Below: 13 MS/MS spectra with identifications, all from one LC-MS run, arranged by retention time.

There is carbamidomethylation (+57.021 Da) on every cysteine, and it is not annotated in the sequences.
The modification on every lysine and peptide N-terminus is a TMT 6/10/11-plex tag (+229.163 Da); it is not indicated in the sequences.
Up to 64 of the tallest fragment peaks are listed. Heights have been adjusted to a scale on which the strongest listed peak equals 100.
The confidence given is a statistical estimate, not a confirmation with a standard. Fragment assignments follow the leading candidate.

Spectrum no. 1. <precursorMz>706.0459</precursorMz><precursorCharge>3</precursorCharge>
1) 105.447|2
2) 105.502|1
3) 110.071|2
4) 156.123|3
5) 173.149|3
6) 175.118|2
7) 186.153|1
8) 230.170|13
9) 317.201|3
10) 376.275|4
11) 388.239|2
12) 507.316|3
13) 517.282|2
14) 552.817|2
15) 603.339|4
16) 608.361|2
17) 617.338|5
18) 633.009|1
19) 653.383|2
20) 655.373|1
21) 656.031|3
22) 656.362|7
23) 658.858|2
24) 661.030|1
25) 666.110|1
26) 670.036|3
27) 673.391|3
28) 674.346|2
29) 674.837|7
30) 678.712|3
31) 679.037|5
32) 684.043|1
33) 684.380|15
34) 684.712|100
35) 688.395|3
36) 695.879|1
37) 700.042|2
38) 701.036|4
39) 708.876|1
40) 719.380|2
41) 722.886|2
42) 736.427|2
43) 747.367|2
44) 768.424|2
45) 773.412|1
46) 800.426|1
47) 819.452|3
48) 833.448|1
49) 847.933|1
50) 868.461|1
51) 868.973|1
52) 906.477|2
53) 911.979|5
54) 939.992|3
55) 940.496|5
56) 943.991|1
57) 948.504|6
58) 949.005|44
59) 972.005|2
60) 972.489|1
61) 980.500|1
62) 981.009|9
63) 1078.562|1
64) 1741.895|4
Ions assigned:
376.28  y1 +K
507.32  y2 +M
608.36  y3 +T
736.43  y4 +Q
800.43  y9²⁺
317.20  b1 +S
388.24  b2 +A
517.28  b3 +E
747.37  b5 +TE
552.82  b6²⁺ +K
617.34  b7²⁺ +E
948.50  y6-CH4SO
768.42  y9-CH4SO²⁺
719.38  a5
684.71  parent-CH4SO³⁺
700.04  parent-H2O³⁺
230.17  tag ion
Best candidate: SAETEKEM(+15.99)QTMK
Confidence: highly likely
Not ruled out: n/a
Chemical formula: C80[13C]12H157N18[15N]3O30S2
Residues the ladder does not order: T4-E5

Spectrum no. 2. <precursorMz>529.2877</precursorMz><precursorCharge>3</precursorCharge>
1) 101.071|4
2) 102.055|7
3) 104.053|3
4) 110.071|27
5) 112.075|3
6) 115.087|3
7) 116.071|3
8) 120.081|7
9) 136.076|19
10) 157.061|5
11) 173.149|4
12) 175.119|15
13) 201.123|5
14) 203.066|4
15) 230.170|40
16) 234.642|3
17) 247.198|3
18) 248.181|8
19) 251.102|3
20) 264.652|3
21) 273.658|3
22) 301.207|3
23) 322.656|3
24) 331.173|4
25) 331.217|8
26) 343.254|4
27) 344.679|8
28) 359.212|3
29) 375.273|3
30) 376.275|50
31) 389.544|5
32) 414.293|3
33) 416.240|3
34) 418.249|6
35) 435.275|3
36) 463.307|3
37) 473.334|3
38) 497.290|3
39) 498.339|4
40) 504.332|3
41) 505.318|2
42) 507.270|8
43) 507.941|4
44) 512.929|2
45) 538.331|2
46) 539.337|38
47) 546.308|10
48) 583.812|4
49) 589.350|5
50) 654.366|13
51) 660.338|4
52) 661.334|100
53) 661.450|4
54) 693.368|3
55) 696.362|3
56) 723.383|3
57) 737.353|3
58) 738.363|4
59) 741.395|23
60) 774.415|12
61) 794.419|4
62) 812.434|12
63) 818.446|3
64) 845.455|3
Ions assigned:
376.28  y1 +K
539.34  y2 +Y
654.37  y3 +D
741.40  y4 +S
812.43  y5 +A
331.22  b1 +T
418.25  b2 +S
546.31  b3 +Q
661.33  b4 +D
774.42  b5 +I
845.46  b6 +A
723.38  y4-H2O
794.42  y5-H2O
203.07  int(SD)
101.07  imm Q
136.08  imm Y
230.17  tag ion
Best candidate: TSQDIASDYK
Confidence: almost certain
Not ruled out: n/a
Chemical formula: C63[13C]8H114N14[15N]2O24
Residues the ladder does not order: none

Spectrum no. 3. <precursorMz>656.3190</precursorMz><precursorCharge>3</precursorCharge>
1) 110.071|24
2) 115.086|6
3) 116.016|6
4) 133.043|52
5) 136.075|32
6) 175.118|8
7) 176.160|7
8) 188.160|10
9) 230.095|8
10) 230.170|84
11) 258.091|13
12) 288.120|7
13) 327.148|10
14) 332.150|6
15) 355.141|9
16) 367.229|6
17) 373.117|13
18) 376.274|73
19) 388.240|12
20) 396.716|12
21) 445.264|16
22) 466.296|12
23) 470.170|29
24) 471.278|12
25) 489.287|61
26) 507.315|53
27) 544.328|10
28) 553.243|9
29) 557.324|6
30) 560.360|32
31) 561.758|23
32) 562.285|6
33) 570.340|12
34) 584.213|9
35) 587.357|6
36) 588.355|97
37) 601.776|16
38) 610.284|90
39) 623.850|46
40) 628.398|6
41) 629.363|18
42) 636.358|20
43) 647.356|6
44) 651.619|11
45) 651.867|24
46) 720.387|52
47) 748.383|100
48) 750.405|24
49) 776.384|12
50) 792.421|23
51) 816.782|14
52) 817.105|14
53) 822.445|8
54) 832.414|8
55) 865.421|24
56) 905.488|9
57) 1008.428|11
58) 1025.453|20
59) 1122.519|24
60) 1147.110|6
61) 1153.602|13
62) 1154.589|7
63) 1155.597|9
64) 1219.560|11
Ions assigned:
376.27  y1 +K
507.32  y2 +M
636.36  y3 +E
750.41  y4 +N
865.42  y5 +D
1025.45  y6 +C
1122.52  y7 +P
561.76  y7²⁺
1219.56  y8 +P
610.28  y8²⁺
388.24  b2 +GT
489.29  b3 +T
588.36  b4 +V
748.38  b5 +C
1008.43  y6-NH3
553.24  y7-NH3²⁺
601.78  y8-NH3²⁺
471.28  b3-H2O
570.34  b4-H2O
560.36  a4
720.39  a5
230.10  int(CP-CO)
258.09  int(CP)
355.14  int(CPP)
373.12  int(PCD)
470.17  int(PPCD)
584.21  int(PPCDN)
133.04  imm C(cam)
230.17  tag ion
Best candidate: GTTVCPPCDNEMK
Confidence: almost certain
Not ruled out: n/a
Chemical formula: C75[13C]8H137N19[15N]2O27S3
Residues the ladder does not order: G1-T2

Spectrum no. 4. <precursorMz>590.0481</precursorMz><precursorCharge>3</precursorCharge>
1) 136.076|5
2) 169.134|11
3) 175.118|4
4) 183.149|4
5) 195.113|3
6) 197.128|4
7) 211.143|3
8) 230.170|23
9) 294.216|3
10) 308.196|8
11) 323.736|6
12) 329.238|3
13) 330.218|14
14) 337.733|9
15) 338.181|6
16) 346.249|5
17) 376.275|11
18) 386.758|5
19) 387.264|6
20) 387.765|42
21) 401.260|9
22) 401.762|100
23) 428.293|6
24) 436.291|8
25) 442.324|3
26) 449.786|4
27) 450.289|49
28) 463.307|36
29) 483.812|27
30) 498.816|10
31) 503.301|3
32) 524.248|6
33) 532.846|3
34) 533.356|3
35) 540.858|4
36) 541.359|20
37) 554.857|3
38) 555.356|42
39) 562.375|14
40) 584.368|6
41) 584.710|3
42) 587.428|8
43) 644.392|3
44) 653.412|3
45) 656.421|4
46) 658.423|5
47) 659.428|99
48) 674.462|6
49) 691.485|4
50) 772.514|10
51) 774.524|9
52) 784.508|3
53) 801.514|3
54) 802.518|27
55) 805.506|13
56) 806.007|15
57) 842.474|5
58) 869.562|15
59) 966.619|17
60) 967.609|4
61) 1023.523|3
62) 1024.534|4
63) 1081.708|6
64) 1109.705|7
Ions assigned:
376.28  y1 +K
463.31  y2 +S
562.38  y3 +V
659.43  y4 +P
330.22  y4²⁺
772.51  y5 +L
386.76  y5²⁺
869.56  y6 +P
966.62  y7 +P
483.81  y7²⁺
587.43  b1 +K
294.22  b1²⁺
674.46  b2 +S
337.73  b2²⁺
802.52  b3 +Q
401.76  b3²⁺
450.29  b4²⁺ +P
498.82  b5²⁺ +P
1109.71  b6 +L
555.36  b6²⁺
653.41  b8²⁺ +PV
784.51  b3-H2O
774.52  a3
1081.71  a6
584.37  parent-NH3³⁺
169.13  int(PV-CO)
183.15  int(PL-CO)
195.11  int(PP)
197.13  int(PV)
211.14  int(PL)
308.20  int(PPL)
230.17  tag ion
Best candidate: KSQPPLPVSK
Confidence: almost certain
Not ruled out: n/a
Chemical formula: C73[13C]12H145N16[15N]3O20
Residues the ladder does not order: none

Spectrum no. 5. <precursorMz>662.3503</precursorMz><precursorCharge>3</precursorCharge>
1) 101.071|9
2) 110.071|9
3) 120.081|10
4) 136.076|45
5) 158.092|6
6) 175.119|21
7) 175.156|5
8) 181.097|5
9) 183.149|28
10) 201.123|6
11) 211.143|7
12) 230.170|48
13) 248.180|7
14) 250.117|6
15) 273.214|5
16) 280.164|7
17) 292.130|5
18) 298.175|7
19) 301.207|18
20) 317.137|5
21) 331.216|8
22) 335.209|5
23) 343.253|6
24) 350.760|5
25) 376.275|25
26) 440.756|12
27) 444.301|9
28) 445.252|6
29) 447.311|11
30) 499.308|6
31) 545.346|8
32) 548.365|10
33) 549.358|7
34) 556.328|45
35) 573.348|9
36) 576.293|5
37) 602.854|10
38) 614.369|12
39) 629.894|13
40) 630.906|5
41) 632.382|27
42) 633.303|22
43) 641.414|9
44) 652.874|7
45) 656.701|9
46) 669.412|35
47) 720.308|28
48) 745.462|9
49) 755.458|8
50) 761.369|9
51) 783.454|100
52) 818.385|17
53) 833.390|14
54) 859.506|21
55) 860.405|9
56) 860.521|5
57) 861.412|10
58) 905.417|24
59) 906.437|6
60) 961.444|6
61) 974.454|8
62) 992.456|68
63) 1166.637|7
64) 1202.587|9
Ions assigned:
175.12  y1 +R
445.25  y4 +QAA
576.29  y5 +M
633.30  y6 +G
761.37  y7 +Q
818.39  y8 +G
905.42  y9 +S
992.46  y10 +S
1202.59  y12 +PL
301.21  b1 +A
499.31  b3 +PT
556.33  b4 +G
669.41  b5 +L
783.45  b6 +N
158.09  y1-NH3
974.45  y10-H2O
273.21  a1
641.41  a5
755.46  a6
183.15  int(PL-CO)
201.12  int(LS)
211.14  int(PL)
280.16  int(PLS-H2O)
298.18  int(PLS)
101.07  imm Q
230.17  tag ion
Best candidate: APTGLNPLSSGQGMQAAR
Confidence: almost certain
Not ruled out: n/a
Chemical formula: C80[13C]4H142N25[15N]O27S
Residues the ladder does not order: P2-T3, P7-L8, Q15-A17

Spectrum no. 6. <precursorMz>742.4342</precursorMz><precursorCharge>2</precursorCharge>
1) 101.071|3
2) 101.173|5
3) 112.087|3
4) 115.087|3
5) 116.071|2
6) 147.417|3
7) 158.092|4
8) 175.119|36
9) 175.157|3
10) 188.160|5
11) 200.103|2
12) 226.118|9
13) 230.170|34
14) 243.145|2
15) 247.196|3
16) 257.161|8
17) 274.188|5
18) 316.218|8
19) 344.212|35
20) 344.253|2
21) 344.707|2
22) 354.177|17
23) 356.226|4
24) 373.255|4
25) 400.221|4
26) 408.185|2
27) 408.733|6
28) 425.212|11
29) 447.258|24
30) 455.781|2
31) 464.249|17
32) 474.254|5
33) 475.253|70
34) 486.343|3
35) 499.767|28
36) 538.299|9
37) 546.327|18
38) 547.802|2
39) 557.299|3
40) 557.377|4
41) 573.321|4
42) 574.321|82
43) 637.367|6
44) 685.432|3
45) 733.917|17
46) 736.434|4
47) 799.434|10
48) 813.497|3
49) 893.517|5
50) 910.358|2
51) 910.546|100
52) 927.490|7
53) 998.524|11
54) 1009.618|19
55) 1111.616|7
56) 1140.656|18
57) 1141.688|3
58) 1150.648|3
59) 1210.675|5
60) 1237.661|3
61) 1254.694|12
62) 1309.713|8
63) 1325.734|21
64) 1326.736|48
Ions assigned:
175.12  y1 +R
274.19  y2 +V
373.26  y3 +V
486.34  y4 +L
557.38  y5 +A
685.43  y6 +Q
813.50  y7 +Q
910.55  y8 +P
455.78  y8²⁺
1009.62  y9 +V
1140.66  y10 +M
344.21  b1 +N
475.25  b2 +M
574.32  b3 +V
799.43  b5 +PQ
927.49  b6 +Q
998.52  b7 +A
1111.62  b8 +L
1210.68  b9 +V
158.09  y1-NH3
257.16  y2-NH3
356.23  y3-NH3
893.52  y8-NH3
557.30  b3-NH3
316.22  a1
447.26  a2
546.33  a3
733.92  parent-NH3²⁺
200.10  int(QA)
226.12  int(PQ)
354.18  int(PQQ)
425.21  int(PQQA)
538.30  int(PQQAL)
637.37  int(PQQALV)
101.07  imm Q
112.09  imm R-NH3
230.17  tag ion
Best candidate: NMVPQQALVVR
Confidence: almost certain
Not ruled out: n/a
Chemical formula: C62[13C]4H115N18[15N]O17S
Residues the ladder does not order: none

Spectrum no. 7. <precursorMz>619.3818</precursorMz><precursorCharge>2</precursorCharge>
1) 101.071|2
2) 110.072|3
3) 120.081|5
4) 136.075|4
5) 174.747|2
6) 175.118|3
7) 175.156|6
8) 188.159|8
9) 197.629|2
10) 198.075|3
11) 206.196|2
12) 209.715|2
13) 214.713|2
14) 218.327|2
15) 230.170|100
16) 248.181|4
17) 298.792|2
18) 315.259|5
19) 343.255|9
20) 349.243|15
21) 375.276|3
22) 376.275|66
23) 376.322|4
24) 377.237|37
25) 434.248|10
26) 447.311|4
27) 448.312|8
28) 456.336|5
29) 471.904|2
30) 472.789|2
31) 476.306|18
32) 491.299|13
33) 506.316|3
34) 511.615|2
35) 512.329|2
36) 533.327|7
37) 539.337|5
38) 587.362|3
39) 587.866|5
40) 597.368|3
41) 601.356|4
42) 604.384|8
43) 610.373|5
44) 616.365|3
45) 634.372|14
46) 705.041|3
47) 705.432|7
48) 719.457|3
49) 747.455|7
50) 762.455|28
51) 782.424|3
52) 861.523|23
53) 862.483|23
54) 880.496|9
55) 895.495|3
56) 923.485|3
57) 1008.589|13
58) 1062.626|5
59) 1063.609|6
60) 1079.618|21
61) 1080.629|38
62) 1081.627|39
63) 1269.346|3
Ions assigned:
376.28  y1 +K
491.30  y2 +D
604.38  y3 +I
705.43  y4 +T
762.46  y5 +G
861.52  y6 +V
377.24  b1 +F
476.31  b2 +V
533.33  b3 +G
634.37  b4 +T
747.46  b5 +I
862.48  b6 +D
587.36  y3-NH3
616.37  b4-H2O
349.24  a1
448.31  a2
610.37  parent-H2O²⁺
120.08  imm F
230.17  tag ion
Best candidate: FVGTIDK
Confidence: almost certain
Not ruled out: n/a
Chemical formula: C52[13C]8H98N10[15N]2O15
Residues the ladder does not order: none

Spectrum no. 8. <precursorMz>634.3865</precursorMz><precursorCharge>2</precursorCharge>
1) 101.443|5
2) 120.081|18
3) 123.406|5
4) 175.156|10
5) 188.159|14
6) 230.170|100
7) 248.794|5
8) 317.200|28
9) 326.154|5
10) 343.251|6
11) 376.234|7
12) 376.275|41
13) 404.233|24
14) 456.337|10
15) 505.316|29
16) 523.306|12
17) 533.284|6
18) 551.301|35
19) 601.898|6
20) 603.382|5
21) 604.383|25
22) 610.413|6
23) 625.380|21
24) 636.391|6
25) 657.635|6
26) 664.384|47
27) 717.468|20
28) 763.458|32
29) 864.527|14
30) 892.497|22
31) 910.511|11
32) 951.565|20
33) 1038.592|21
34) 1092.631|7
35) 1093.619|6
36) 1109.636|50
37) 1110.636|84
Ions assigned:
376.28  y1 +K
505.32  y2 +E
604.38  y3 +V
717.47  y4 +L
864.53  y5 +F
951.57  y6 +S
317.20  b1 +S
404.23  b2 +S
551.30  b3 +F
664.38  b4 +L
763.46  b5 +V
892.50  b6 +E
533.28  b3-H2O
376.23  a2
523.31  a3
636.39  a4
625.38  parent-H2O²⁺
120.08  imm F
230.17  tag ion
Best candidate: SSFLVEK
Confidence: almost certain
Not ruled out: n/a
Chemical formula: C53[13C]8H100N10[15N]2O16
Residues the ladder does not order: none

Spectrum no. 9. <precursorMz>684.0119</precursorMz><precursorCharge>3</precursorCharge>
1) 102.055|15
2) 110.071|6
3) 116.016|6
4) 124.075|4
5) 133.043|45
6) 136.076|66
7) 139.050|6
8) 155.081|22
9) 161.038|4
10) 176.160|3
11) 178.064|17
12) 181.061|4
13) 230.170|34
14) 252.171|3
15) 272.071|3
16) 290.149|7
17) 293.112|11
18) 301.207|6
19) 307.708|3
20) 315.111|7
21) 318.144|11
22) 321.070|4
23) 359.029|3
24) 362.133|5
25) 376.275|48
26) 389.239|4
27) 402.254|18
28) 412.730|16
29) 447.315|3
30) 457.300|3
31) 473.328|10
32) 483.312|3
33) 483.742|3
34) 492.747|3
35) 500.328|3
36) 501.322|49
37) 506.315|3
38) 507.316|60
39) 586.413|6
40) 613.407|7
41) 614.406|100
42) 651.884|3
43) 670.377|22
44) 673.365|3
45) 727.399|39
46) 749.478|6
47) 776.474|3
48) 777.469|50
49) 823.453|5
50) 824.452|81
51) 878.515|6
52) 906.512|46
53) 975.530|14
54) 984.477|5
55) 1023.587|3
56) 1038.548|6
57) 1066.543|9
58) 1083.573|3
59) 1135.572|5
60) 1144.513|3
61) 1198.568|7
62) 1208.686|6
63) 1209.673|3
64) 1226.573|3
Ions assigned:
376.28  y1 +K
507.32  y2 +M
670.38  y3 +Y
727.40  y4 +G
824.45  y5 +P
412.73  y5²⁺
984.48  y6 +C
492.75  y6²⁺
1144.51  y7 +C
301.21  b1 +A
402.25  b2 +T
501.32  b3 +V
614.41  b4 +L
777.47  b5 +Y
906.51  b6 +E
1066.54  b7 +C
1226.57  b8 +C
483.31  b3-H2O
473.33  a3
586.41  a4
749.48  a5
878.52  a6
1038.55  a7
155.08  int(PG)
293.11  int(YE)
315.11  int(CPG)
318.14  int(PGY)
321.07  int(CC)
102.06  imm E
133.04  imm C(cam)
136.08  imm Y
230.17  tag ion
Best candidate: ATVLYECCPGYMK
Confidence: almost certain
Not ruled out: n/a
Chemical formula: C85[13C]8H146N18[15N]2O25S3
Residues the ladder does not order: none

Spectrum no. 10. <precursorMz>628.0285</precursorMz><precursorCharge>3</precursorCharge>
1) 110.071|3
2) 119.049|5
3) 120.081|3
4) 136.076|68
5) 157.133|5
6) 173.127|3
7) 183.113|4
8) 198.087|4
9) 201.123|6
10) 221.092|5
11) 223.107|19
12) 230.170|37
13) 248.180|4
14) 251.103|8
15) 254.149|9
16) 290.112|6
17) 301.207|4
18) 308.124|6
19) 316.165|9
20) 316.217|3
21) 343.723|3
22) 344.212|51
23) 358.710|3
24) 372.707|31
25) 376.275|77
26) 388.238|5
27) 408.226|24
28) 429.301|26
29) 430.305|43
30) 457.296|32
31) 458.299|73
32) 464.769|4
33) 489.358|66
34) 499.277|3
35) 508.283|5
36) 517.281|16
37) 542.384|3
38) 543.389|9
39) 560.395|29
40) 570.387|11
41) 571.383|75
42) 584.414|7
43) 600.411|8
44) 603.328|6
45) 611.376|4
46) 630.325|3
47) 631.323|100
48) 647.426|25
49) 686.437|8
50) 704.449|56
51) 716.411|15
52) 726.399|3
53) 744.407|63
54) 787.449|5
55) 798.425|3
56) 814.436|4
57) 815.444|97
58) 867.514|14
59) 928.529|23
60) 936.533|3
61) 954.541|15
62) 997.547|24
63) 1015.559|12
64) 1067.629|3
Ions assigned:
376.28  y1 +K
489.36  y2 +L
560.40  y3 +A
647.43  y4 +S
704.45  y5 +G
867.51  y6 +Y
954.54  y7 +S
1067.63  y8 +L
301.21  b1 +A
388.24  b2 +S
517.28  b3 +E
631.32  b4 +N
744.41  b5 +L
815.44  b6 +A
928.53  b7 +L
1015.56  b8 +S
542.38  y3-H2O
686.44  y5-H2O
343.72  y5-H2O²⁺
344.21  y5-NH3²⁺
936.53  y7-H2O
726.40  b5-H2O
798.43  b6-NH3
997.55  b8-H2O
603.33  a4
716.41  a5
787.45  a6
173.13  int(LS-CO)
183.11  int(LS-H2O)
201.12  int(LS)
221.09  int(YG)
223.11  int(SY-CO)
251.10  int(SY)
290.11  int(SYG-H2O)
308.12  int(SYG)
136.08  imm Y
230.17  tag ion
Best candidate: ASENLALSYGSALK
Confidence: almost certain
Not ruled out: n/a
Chemical formula: C78[13C]8H142N18[15N]2O26
Residues the ladder does not order: none

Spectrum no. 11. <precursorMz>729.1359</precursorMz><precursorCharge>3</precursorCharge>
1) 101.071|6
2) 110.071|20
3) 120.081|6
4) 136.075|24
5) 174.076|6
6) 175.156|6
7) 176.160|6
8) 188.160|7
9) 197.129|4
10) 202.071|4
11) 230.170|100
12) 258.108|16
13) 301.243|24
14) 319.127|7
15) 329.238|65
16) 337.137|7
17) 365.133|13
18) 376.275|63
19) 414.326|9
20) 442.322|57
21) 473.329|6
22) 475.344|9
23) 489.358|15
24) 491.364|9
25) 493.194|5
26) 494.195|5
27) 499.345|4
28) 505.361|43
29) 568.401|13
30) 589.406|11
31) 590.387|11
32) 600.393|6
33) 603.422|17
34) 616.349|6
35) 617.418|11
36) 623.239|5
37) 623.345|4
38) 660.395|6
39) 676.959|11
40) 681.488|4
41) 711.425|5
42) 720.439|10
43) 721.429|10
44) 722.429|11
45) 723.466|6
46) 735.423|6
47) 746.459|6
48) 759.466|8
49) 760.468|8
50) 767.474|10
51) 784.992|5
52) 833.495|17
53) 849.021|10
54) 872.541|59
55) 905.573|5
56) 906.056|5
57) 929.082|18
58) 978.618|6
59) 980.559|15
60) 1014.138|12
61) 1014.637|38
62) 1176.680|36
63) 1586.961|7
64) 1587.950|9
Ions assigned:
376.28  y1 +K
489.36  y2 +I
617.42  y3 +Q
746.46  y4 +E
833.50  y5 +S
980.56  y6 +F
1176.68  y8 +PV
767.47  y9²⁺ +K
872.54  y11²⁺ +PL
929.08  y12²⁺ +I
329.24  b1 +V
442.32  b2 +I
505.36  b5²⁺ +PLK
603.42  b7²⁺ +PV
676.96  b8²⁺ +F
784.99  b10²⁺ +SE
849.02  b11²⁺ +Q
600.39  y3-NH3
301.24  a1
414.33  a2
197.13  int(PV)
258.11  int(EQ)
568.40  int(PLK)
681.49  int(IPLK)
101.07  imm Q
120.08  imm F
230.17  tag ion
Best candidate: VIPLKPVFSEQIK
Confidence: almost certain
Not ruled out: n/a
Chemical formula: C96[13C]12H180N19[15N]3O24
Residues the ladder does not order: P3-L4, P6-V7

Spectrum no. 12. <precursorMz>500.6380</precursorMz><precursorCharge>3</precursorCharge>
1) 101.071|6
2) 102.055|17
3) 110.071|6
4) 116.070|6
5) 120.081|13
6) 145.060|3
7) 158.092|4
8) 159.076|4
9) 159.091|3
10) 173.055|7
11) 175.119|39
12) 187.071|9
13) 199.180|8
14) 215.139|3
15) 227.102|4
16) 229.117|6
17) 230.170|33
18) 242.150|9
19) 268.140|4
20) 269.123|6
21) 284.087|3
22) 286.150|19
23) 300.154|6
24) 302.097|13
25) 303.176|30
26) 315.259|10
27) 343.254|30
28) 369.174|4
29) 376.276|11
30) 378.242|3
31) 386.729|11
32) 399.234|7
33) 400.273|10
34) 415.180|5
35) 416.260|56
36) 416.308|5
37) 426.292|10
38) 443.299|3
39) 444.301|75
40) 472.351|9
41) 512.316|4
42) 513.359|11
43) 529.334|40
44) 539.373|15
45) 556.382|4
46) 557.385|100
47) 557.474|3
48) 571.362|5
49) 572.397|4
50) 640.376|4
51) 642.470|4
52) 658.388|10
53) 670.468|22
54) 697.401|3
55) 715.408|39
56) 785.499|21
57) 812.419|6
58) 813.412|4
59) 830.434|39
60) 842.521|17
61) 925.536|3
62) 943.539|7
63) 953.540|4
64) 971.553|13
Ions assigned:
175.12  y1 +R
303.18  y2 +Q
416.26  y3 +L
658.39  y5 +EL
715.41  y6 +G
830.43  y7 +D
343.25  b1 +L
444.30  b2 +T
557.39  b3 +L
670.47  b4 +L
785.50  b5 +D
842.52  b6 +G
971.55  b7 +E
158.09  y1-NH3
286.15  y2-NH3
399.23  y3-NH3
512.32  y4-NH3
640.38  y5-H2O
697.40  y6-H2O
812.42  y7-H2O
813.41  y7-NH3
426.29  b2-H2O
539.37  b3-H2O
953.54  b7-H2O
315.26  a1
416.31  a2
642.47  a4
145.06  int(DG-CO)
159.08  int(GE-CO)
173.06  int(DG)
187.07  int(GE)
215.14  int(TL)
229.12  int(LD)
242.15  int(LQ)
284.09  int(DGE-H2O)
300.15  int(GEL)
302.10  int(DGE)
415.18  int(LDGE)
101.07  imm Q
102.06  imm E
230.17  tag ion
Best candidate: LTLLDGELLQR
Confidence: almost certain
Not ruled out: n/a
Chemical formula: C64[13C]4H119N16[15N]O20
Residues the ladder does not order: none

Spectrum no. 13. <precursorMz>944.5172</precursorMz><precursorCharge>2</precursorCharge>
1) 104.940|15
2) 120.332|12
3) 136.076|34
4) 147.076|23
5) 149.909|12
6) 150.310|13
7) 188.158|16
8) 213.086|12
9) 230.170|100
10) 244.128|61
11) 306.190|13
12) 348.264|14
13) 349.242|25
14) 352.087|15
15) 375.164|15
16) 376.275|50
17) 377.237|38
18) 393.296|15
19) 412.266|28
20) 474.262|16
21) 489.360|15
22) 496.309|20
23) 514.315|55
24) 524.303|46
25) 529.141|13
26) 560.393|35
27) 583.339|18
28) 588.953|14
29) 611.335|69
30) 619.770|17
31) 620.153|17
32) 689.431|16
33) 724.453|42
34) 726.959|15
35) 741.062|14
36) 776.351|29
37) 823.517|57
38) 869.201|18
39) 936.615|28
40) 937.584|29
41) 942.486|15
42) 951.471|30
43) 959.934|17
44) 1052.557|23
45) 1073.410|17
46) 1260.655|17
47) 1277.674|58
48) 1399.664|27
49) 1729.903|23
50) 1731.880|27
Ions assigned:
376.28  y1 +K
489.36  y2 +L
560.39  y3 +A
689.43  y4 +E
1277.67  y9
377.24  b1 +F
524.30  b2 +F
611.34  b3 +S
951.47  b6 +PQD
1399.66  b10
1260.66  y9-NH3
349.24  a1
496.31  a2
583.34  a3
230.17  tag ion
Best candidate: FFSPQDTFEALK
Confidence: almost certain
Not ruled out: n/a
Chemical formula: C84[13C]8H136N16[15N]2O24
Residues the ladder does not order: P4-D6, T7-F8

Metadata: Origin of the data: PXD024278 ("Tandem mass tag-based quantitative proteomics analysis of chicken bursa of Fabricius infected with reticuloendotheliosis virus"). The sample was sourced from Gallus gallus. Sample conditions: strain: specific-pathogen-free chicken; material: bursa of Fabricius; fraction: 5. The proteins were cleaved with trypsin. Mass spectrometer Q Exactive Plus, fragmentation HCD.